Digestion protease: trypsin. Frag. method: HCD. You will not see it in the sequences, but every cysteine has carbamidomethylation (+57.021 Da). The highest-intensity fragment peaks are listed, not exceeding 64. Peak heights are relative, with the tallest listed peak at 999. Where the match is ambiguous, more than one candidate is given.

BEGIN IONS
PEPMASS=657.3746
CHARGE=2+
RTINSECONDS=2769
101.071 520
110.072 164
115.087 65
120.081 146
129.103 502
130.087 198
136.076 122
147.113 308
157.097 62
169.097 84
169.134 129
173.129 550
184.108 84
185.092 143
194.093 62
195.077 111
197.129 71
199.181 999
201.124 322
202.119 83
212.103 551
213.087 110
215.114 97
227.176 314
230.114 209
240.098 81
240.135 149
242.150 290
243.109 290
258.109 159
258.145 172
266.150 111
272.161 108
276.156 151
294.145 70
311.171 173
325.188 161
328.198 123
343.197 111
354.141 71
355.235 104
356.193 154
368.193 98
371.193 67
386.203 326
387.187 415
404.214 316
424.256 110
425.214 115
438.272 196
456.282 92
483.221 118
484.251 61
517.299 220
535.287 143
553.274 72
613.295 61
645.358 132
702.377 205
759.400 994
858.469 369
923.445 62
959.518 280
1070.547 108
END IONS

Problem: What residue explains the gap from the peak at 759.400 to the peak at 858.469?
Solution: Subtraction gives 99.069, which matches the residue mass of valine (V) (99.068).

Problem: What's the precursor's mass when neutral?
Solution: 1312.735 Da, where the mass equals 2 times (m/z − 1.00728).

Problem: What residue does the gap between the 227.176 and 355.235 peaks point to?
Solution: A difference of 128.059 is observed; it matches glutamine (Q), residue mass 128.059.

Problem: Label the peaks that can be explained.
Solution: y(1) at 147.11 | y(2) at 276.16 | y(3) at 404.21 | y(4) at 517.30 | y(6) at 645.36 | y(7) at 702.38 | y(8) at 759.40 | y(9) at 858.47 | y(10) at 959.52 | b(2) at 227.18 | b(3) at 355.24 | b(4) at 456.28 | y(1)-H2O at 129.10 | y(1)-NH3 at 130.09 | y(2)-H2O at 258.15 | y(3)-H2O at 386.20 | y(3)-NH3 at 387.19 | y(11)-NH3 at 1070.55 | y(11)-H2O++ at 535.29 | b(4)-H2O at 438.27 | a(2) at 199.18 | internal VG at 157.10 | internal TV-CO at 173.13 | internal TV at 201.12 | internal QT-CO at 202.12 | internal QT-H2O at 212.10 | internal QT at 230.11 | internal QE-H2O at 240.10 | internal IQ at 242.15 | internal GGGA at 243.11 | internal QE at 258.11 | internal IQT-H2O at 325.19 | internal IQT at 343.20 | internal IQE at 371.19 | immonium Q at 101.07

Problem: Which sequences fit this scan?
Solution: IIQTVGGGAIQEK
Conf.: secure
Other contenders: nothing close

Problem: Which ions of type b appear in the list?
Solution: b2, b3 and b4.

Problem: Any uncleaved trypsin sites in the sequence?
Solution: None.

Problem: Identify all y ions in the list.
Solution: y1, y2, y3, y4, y6, y7, y8, y9 and y10.

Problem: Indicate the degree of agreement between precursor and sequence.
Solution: The computed m/z is 657.3748; the error is therefore -0.3 ppm.